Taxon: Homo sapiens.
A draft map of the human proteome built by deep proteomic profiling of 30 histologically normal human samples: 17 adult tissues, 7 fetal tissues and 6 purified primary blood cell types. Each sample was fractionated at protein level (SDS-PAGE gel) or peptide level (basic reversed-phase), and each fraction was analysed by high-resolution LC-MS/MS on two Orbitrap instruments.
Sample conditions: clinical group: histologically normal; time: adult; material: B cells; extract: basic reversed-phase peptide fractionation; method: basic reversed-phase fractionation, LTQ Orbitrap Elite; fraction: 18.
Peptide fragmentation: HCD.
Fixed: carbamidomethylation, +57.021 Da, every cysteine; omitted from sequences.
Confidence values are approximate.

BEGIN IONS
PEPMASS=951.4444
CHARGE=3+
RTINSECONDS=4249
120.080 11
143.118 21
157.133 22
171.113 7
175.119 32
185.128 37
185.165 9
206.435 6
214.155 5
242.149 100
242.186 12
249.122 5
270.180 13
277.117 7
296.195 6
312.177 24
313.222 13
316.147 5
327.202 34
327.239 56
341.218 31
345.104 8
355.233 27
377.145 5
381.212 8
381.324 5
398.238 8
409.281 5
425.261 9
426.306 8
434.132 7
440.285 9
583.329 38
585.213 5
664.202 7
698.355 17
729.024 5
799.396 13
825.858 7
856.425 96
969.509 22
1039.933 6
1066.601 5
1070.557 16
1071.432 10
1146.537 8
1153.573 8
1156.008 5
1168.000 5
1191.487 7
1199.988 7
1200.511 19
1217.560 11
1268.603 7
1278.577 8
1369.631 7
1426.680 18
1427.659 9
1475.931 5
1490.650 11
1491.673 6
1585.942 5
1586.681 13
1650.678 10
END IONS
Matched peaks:
y1: 175.119
y2: 312.177
y3: 425.261
y5: 583.329
y6: 698.355
y7: 799.396
y8: 856.425
y9: 969.509
y10: 1070.557
y15²⁺: 825.858
b2: 185.128
b3: 242.149
b4: 355.233
y14-CH4SO: 1426.680
a2: 157.133
a3: 214.155
a4: 327.239
internal-GL-CO: 143.118
internal-GL: 171.113
internal-GLV: 270.180
internal-SID: 316.147
internal-GLVG: 327.202
internal-AGLV: 341.218
internal-DND: 345.104
internal-NDF: 377.145
internal-CGTD: 434.132
immonium F: 120.080
Peptide: IAGLVGSIDNDFCGTDM[Oxidation]TIGTDSALHR
Confidence in the match: high
Modifications: oxidation on M17
Molecular formula: C118H190N34O44S2
Theoretical neutral mass: 2851.3117 Da
Error: -0.1 ppm
Species: Homo sapiens
Order not fixed by the main ion series: I1-A2, V5-F12, C13-M17, S23-A24